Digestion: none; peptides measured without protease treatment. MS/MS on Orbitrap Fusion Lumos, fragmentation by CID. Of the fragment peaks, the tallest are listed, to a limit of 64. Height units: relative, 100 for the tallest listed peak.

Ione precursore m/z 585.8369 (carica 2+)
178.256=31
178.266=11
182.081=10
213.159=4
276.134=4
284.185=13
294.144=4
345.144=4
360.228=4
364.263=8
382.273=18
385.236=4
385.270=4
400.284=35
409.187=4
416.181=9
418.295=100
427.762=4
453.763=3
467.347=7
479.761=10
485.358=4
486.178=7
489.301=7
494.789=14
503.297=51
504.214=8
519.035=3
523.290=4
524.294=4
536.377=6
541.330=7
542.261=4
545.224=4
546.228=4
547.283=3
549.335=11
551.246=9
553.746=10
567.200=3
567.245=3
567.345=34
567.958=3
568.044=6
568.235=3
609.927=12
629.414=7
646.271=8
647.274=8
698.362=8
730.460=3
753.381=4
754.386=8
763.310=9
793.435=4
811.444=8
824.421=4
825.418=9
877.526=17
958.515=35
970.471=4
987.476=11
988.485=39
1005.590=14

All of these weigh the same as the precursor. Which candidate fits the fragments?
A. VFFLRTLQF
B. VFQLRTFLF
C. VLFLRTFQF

C; VLFLRTFQF. Tally of matched b and y ions: 4 for A, 2 for B and 13 for C.

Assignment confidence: high
Identified fragments: 213.16 = b2; 276.13 = y2-H2O; 294.14 = y2; 360.23 = b3; 479.76 = y7^2+; 494.79 = b8-NH3^2+; 503.30 = b8^2+; 542.26 = y4; 629.41 = b5; 698.36 = y5; 730.46 = b6; 793.44 = y6-H2O; 811.44 = y6; 877.53 = b7; 958.52 = y7; 1005.59 = b8
Likely co-fragmented peptide: VYLFTEAYY/2 at m/z 584.78, with 182.08 = y1; 345.14 = y2; 416.18 = y3; 523.29 = b4; 545.22 = y4; 646.27 = y5; 753.38 = b6; 824.42 = b7; 987.48 = b8